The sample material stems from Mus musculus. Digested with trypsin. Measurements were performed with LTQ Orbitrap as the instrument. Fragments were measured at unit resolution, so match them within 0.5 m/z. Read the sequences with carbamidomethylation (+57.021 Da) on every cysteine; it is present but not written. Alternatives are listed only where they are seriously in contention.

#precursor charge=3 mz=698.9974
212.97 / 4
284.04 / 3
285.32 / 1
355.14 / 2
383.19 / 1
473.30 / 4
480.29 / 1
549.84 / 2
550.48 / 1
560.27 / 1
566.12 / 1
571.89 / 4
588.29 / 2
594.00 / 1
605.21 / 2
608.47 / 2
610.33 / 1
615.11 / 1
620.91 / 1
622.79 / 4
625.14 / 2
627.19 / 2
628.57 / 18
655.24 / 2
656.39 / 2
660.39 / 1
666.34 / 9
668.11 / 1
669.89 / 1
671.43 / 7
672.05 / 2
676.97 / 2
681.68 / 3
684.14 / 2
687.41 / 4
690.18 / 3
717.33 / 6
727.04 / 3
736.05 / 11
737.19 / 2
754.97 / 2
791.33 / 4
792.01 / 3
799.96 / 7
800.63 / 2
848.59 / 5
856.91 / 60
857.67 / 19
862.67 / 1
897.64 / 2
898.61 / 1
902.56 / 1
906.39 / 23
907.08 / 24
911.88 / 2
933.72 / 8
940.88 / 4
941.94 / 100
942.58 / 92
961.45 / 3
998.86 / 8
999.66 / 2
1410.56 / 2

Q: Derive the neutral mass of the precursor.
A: First m/z − 1.00728, then × 3: 2093.970 Da.

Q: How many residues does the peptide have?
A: 17 amino acid residues.

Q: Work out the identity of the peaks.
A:
473.30	y(3) +YER[+6.0201]
717.33	y(5) +ED
961.45	y(7) +LM
671.43	y(10) 2+ +NEH
736.05	y(11) 2+ +E
799.96	y(12) 2+ +Q
856.91	y(13) 2+ +N
571.89	y(13) 3+
906.39	y(14) 2+ +V
941.94	y(15) 2+ +A
628.57	y(15) 3+
998.86	y(16) 2+ +L
666.34	y(16) 3+
284.04	b(3) +VLA
690.18	b(12) 2+
727.04	y(11)-H2O 2+
897.64	y(14)-H2O 2+
608.47	b(6)-NH3

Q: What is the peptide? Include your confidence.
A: VLAVNQENEHLMEDYER[+6.0201] - 99%

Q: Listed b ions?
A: b3 and b12.

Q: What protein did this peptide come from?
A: Alpha-actinin-4 (Actn4, P57780), residues 285 to 301.

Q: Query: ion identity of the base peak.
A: m/z 941.94 is identified as y(15) 2+, representing the last 15 residues (AVNQENEHLMEDYER), charge 2+.

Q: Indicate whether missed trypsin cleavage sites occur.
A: None present.